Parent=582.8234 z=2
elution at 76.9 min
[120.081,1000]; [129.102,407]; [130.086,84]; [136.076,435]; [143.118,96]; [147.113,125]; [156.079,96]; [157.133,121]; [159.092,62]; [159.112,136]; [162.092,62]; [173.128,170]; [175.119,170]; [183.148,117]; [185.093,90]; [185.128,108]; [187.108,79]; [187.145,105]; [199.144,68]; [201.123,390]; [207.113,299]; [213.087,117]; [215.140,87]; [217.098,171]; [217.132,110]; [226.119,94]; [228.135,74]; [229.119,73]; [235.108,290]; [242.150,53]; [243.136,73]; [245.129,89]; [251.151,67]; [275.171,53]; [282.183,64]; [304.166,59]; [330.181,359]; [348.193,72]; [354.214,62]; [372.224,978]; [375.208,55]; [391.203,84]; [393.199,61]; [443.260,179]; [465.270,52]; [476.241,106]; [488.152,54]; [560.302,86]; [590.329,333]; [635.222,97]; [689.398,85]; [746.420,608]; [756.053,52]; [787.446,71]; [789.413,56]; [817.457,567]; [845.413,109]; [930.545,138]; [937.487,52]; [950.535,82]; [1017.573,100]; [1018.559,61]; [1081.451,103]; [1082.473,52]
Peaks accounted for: immonium F (120.081) | y4+ (372.224) | y8+ (746.420) | y9+ (817.457) | y1-H2O+ (129.102) | y2-NH3+ (201.123) | b3-H2O+ (330.181) | y6+ (590.329) | a2+ (207.113) | b2+ (235.108) | y5+ (443.260) | b2-H2O+ (217.098) | y10+ (930.545) | y1+ (147.113) | internal LA-CO (157.133) | internal LA (185.128) | y11+ (1017.573) | internal APG (226.119) | y7+ (689.398) | y1-NH3+ (130.086) | internal AGV (228.135) | b3+ (348.193) | y4-H2O+ (354.214) | internal GVF (304.166) | y3+ (275.171) | internal LAG (242.150)
Sequence: FSLAGVFAPGAK
Estimated probability: 0.99
Modified residues: none
Bond coverage: 10 of 11
Protein's organism: Dicentrarchus labrax
Precursor neutral mass: 1163.632 Da

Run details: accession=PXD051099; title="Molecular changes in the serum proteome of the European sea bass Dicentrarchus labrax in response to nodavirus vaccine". Sample origin: Dicentrarchus labrax. Digestion of the proteins employed trypsin. Acquisition instrument: Orbitrap Exploris 480.